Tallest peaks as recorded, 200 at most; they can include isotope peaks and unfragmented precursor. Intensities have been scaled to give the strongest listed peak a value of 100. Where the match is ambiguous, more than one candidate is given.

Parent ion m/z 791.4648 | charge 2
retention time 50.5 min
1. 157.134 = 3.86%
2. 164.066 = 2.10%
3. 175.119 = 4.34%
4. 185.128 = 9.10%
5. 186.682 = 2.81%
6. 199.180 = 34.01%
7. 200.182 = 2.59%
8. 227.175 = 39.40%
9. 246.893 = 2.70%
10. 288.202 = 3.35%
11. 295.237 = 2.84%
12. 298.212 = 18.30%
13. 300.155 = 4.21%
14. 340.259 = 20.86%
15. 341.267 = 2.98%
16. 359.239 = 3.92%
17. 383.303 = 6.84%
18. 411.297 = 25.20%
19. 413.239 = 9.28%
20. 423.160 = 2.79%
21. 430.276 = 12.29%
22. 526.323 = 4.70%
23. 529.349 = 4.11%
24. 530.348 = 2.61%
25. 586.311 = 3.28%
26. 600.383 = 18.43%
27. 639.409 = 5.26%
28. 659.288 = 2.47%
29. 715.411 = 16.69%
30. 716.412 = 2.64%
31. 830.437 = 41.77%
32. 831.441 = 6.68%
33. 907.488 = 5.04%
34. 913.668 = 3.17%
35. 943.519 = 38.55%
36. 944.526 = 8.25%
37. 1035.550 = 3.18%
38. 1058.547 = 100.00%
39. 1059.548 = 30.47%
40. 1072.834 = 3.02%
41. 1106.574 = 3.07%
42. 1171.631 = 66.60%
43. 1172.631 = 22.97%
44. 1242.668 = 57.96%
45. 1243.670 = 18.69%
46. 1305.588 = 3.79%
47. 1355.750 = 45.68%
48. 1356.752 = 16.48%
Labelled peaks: 175.119 y1+ +R, 288.202 y2+ +L, 359.239 y3+ +A, 430.276 y4+ +A, 529.349 y5+ +V, 600.383 y6+ +A, 715.411 y7+ +D, 830.437 y8+ +D, 943.519 y9+ +L, 1058.547 y10+ +D, 1171.631 y11+ +L, 1242.668 y12+ +A, 1355.750 y13+ +L, 227.175 b2+ +LI, 340.259 b3+ +L, 411.297 b4+ +A, 639.409 b6+ +LD, 199.180 a2+, 383.303 a4+, 157.134 int(LA-CO), 185.128 int(LA), 298.212 int(ILA), 300.155 int(ALD), 413.239 int(LALD), 200.182 a2+ iso1, 530.348 y5+ iso1, 716.412 y7+ iso1, 831.441 y8+ iso1, 944.526 y9+ iso1, 1059.548 y10+ iso1, 1172.631 y11+ iso1, 1243.670 y12+ iso1, 1356.752 y13+ iso1
Candidates, best first:
- LILALDLDDAVAALR: confident
Calculated monoisotopic mass: 1580.9138 Da
Intensity explained: 94%
Bonds covered: 13 of 14
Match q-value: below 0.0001
Organism: Ferrimicrobium acidiphilum
Order taken from the database: none

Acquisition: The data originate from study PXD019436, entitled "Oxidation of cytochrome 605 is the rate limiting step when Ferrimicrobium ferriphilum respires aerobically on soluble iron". Derived from Ferrimicrobium acidiphilum DSM 19497. Sample conditions: strain: DSM 19497; material: cells. Digestion of the proteins employed trypsin. Which instrument and fragmentation? Orbitrap Fusion and HCD.